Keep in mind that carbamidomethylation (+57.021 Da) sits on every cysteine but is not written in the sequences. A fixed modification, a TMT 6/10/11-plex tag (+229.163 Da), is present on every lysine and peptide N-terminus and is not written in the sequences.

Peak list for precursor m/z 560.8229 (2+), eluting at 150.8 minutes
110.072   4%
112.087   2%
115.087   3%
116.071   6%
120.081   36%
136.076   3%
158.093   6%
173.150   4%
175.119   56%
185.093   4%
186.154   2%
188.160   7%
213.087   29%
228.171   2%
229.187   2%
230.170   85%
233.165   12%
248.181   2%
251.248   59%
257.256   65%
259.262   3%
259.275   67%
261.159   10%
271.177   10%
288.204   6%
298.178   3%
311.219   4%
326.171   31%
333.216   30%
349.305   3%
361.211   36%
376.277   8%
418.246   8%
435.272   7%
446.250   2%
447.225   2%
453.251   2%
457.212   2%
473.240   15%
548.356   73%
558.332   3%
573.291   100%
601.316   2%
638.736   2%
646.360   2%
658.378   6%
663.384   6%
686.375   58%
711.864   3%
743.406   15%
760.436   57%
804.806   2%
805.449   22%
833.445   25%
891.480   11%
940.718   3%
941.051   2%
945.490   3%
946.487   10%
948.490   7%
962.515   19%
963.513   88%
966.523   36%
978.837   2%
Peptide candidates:
1. MPDLFIR [0.99]
PTMs: only the fixed ones
Formula: C49[13C]4H86N11[15N]O12S
Monoisotopic mass: 1119.6313 Da
Precursor mass error: -0.1 ppm
Share of listed intensity explained: 62%
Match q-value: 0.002
Source protein: Protein N-terminal asparagine amidohydrolase (MGAL_10B029704, A0A8B6FVB4)
Protein positions: 197-203
Protein's organism: Mytilus galloprovincialis
Precursor neutral mass: 1119.631 Da
Residues whose order the peaks leave open: none
Explained peaks: 112.087 imm. R-17, 120.081 imm. F, 158.093 y1-17, 175.119 y1, 185.093 int PD-28, 213.087 int PD, 230.170 cleaved tag, 233.165 int LF-28, 261.159 int LF, 271.177 y2-17, 288.204 y2, 326.171 int PDL, 333.216 a1, 361.211 b1, 418.246 y3-17, 435.272 y3, 473.240 int PDLF, 548.356 y4, 573.291 b3, 646.360 y5-17, 658.378 a4, 663.384 y5, 686.375 b4, 743.406 y6-17, 760.436 y6, 805.449 a5, 833.445 b5

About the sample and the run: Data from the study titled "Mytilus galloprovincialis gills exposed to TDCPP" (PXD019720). The origin of the sample is Mytilus galloprovincialis. The enzyme used for digestion was trypsin. Spectra from LTQ Orbitrap Elite.